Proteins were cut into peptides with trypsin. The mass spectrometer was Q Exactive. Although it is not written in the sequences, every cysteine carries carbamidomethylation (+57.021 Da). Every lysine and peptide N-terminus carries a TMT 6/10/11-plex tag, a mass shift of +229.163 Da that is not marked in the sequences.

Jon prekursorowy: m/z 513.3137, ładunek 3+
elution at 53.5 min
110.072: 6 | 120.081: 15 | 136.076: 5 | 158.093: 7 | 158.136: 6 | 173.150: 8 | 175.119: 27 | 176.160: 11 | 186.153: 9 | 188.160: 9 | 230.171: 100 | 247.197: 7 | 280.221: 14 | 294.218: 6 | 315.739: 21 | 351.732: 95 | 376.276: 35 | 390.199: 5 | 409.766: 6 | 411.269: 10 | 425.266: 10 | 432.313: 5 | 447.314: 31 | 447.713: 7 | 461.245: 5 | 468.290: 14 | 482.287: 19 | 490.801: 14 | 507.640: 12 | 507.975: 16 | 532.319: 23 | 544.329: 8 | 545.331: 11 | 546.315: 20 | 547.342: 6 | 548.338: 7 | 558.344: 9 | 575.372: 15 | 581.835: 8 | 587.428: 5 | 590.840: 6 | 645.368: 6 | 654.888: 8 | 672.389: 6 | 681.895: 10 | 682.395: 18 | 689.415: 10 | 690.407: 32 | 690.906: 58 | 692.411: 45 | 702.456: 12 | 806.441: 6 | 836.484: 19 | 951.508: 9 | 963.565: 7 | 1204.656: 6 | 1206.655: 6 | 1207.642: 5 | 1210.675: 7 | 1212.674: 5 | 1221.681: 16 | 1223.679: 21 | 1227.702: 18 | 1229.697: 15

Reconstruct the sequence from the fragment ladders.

In neutral form, the 3+ precursor at m/z 513.3137 has a mass of 1536.919 Da.

y series, read from the C-terminus, beginning at water plus a proton (19.018):
y1 376.276: +357.258 = K(+229.16)
y2 447.314: +71.038 = A
y3 575.372: +128.058 = Q
y4 689.415: +114.043 = N
y5 836.484: +147.069 = F
y6 951.508: +115.024 = D
What is left from the last y ion to MH+: 586.42 = K(+229.16) with the terminal +229.16

Starting from a proton (1.007), the b series reads from the N-terminus:
b1 587.428: +586.421 = K(+229.16) with the terminal +229.16
b2 702.456: +115.028 = D
b4 963.565: +261.109 = tentatively F + N, order unknown
What is left from the last b ion to MH+ less water: 556.35 = an unresolved gap

This spectrum was matched to KDFNQAK, which has a computed mass of 1536.923 Da.

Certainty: near certain
Annotated peaks: 230.17 intact tag; 351.73 b2^2+; 376.28 y1; 447.31 y2; 546.32 b5^2+; 836.48 y5; 482.29 b4^2+; 507.98 precursor-NH3^3+ iso1; 120.08 imm. F; 575.37 y3; 507.64 precursor-NH3^3+; 702.46 b2; 689.42 y4; 425.27 b3^2+; 558.34 y3-NH3; 951.51 y6; 581.84 b6^2+; 963.57 b4; 294.22 b1^2+; 672.39 y4-NH3; 587.43 b1